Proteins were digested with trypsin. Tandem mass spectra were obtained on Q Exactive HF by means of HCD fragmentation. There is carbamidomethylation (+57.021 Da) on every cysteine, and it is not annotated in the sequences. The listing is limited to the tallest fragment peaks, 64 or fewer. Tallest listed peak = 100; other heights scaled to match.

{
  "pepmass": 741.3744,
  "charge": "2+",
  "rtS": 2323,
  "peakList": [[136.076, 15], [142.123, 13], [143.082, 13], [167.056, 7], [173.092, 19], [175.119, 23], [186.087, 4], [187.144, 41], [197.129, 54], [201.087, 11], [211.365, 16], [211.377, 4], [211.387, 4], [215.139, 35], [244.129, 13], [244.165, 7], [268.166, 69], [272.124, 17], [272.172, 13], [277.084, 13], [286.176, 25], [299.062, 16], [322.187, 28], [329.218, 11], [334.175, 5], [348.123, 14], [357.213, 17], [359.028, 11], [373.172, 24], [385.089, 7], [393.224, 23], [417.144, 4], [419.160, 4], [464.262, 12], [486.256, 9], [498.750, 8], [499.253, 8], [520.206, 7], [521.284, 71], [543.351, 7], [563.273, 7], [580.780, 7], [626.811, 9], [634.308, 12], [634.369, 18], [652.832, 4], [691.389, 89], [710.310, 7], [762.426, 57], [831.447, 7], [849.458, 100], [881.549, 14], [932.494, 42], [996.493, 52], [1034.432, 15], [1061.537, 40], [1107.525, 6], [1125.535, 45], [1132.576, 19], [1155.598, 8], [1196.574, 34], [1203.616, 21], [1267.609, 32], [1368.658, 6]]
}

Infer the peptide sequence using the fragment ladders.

Given a precursor m/z of 741.3744 and a charge of 2+, the neutral mass equals 1480.734 Da.

y fragments, read from the C-terminus, starting with one water and one proton (19.018):
y1 175.119: +156.101 = R
y2 322.187: +147.068 = F
y3 393.224: +71.037 = A
y4 464.262: +71.038 = A
y5 521.284: +57.022 = G
y6 634.369: +113.085 = L/I
y7 691.389: +57.020 = G
y8 762.426: +71.037 = A
y9 849.458: +87.032 = S
y10 996.493: +147.035 = M(+15.99)
y11 1125.535: +129.042 = E
y12 1196.574: +71.039 = A
y13 1267.609: +71.035 = A
y14 1368.658: +101.049 = T
From the final y ion to the full peptide (MH+): 113.08 = L/I

The b ions, taken from the N-terminus, build up from a proton (1.007):
b2 215.139: +214.132 = a mass that would fit L/I + T
b3 286.176: +71.037 = A
b4 357.213: +71.037 = A
b5 486.256: +129.043 = E

ITAAEM[+15.9949]SAGLGAAFR matches; calculated mass 1480.734 Da. Telling L from I takes more than these masses.

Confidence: confident
Interpreted peaks:
  849.458 y9
  691.389 y7
  521.284 y5
  268.166 b3-H2O
  762.426 y8
  197.129 b2-H2O
  996.493 y10
  1125.535 y11
  932.494 y10-CH4SO
  187.144 a2
  1061.537 y11-CH4SO
  215.139 b2
  1196.574 y12
  1267.609 y13
  322.187 y2
  286.176 b3
  373.172 internal-TAAE
  393.224 y3
  175.119 y1
  1203.616 y13-CH4SO
  173.092 internal-TA
  1132.576 y12-CH4SO
  634.369 y6
  272.124 internal-AAE
  357.213 b4
  348.123 internal-AEM[+15.9949]
  244.129 internal-TAA
  277.084 internal-EM[+15.9949]
  143.082 internal-AA
  464.262 y4
  634.308 y13++
  329.218 a4
  201.087 internal-AE
  486.256 b5
  499.253 y10++ iso1
  498.750 y10++
  563.273 y11++
  831.447 y9-H2O
  1107.525 y11-H2O
  1368.658 y14
  419.160 internal-AAEM[+15.9949]